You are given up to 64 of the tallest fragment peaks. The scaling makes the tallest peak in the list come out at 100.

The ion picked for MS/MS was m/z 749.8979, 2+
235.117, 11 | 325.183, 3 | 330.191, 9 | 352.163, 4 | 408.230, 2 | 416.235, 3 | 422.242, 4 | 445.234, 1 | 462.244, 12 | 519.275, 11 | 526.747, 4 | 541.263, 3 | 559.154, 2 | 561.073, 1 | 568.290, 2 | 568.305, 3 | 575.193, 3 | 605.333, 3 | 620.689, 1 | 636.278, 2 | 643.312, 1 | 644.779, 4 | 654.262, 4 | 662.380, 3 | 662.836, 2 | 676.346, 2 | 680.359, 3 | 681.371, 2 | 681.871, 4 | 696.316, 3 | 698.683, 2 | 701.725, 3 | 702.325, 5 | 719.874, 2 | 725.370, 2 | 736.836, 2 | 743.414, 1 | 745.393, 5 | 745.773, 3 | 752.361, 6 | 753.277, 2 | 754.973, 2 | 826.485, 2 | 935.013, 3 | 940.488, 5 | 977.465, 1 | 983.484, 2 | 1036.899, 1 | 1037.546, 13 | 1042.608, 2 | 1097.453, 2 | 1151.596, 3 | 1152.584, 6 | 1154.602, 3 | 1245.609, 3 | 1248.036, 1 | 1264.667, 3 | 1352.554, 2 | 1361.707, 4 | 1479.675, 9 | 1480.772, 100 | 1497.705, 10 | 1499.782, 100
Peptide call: HPINPPYLYTQR
ID confidence: 0.99
Other possibilities: -
Molecular formula: C70H103N19O18
Error: +5.6 ppm
Explained intensity: 18%
Cleavages seen: 6 of 11
Observed mass: 1497.781 Da
Residues the ladder does not order: P6-Q11
Peak labels: {"b2": 235.117, "b3-H2O": 330.191, "b4": 462.244, "y8++": 519.275, "b11++": 662.836, "y11++": 681.371, "y7": 940.488, "y8": 1037.546, "y9": 1151.596, "y10": 1264.667, "y11": 1361.707}

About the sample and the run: The material is from Flavobacterium johnsoniae. Sample conditions: medium: CYE medium. Protease: trypsin. Recorded on timsTOF Pro.